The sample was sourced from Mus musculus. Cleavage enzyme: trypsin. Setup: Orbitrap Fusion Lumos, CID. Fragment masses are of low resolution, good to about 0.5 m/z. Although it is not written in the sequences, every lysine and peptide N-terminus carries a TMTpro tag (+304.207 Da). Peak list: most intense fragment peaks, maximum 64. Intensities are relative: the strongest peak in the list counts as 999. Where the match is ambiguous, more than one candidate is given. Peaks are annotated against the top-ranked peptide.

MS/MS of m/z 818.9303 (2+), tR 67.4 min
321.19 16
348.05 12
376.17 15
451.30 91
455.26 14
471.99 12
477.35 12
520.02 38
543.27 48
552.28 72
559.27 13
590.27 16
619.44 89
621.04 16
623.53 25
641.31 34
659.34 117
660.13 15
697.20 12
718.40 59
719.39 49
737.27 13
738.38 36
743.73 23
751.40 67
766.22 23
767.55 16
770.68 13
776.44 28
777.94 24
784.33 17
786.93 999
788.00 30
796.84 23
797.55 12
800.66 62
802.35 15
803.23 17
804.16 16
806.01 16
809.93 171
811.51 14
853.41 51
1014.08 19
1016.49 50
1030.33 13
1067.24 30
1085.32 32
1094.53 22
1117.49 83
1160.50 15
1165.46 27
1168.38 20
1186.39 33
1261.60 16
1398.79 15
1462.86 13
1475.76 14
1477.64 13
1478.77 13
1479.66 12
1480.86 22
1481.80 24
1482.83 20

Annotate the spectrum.
543.27 → y5
809.93 → precursor-H2O²⁺
1094.53 → b7
1165.46 → b8

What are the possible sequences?
ATLEVM[+15.9949]EAPAER
How sure: secure
Other possibilities: none

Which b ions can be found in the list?
b7 and b8.

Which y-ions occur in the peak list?
y5.

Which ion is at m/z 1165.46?
The ion at m/z 1165.46 is b8, corresponding to the first 8 residues (ATLEVMEA), charge 1+.